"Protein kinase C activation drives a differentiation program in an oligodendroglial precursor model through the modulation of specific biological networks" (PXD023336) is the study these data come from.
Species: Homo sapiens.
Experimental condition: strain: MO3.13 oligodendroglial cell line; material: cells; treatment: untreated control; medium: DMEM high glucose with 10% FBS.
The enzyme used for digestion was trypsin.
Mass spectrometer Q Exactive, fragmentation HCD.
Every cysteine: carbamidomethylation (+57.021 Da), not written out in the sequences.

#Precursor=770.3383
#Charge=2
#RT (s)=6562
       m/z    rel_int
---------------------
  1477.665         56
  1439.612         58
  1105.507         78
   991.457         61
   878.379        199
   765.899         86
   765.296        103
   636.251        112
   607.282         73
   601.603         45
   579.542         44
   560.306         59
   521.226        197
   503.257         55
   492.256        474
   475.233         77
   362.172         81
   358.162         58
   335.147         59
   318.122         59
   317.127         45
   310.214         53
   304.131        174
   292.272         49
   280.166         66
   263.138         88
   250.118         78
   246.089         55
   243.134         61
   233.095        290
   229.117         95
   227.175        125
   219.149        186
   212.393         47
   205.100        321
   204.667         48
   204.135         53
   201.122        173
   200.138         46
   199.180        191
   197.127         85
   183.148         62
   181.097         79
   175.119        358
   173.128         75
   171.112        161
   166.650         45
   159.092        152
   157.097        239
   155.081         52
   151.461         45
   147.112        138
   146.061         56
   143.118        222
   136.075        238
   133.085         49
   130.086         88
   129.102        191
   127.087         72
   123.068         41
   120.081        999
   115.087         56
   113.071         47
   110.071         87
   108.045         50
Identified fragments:
ion	m/z
Imm-W	159.092
y1	175.119
a2	205.100
b2	233.095
b3	304.131
int AMN	317.127
y2-NH3	318.122
y2	335.147
int LED	358.162
y3	521.226
y4	636.251
y5	765.296
y6	878.379
y7	991.457
y8	1105.507
Best candidate: TMAMNLLEDWCR
P(correct): 99%
Other contenders: none found
Formula: C64H102N18O20S3; Calculated monoisotopic mass: 1538.6680 Da; Bond coverage: 10 of 11; Species: Homo sapiens; Measured neutral mass: 1538.662 Da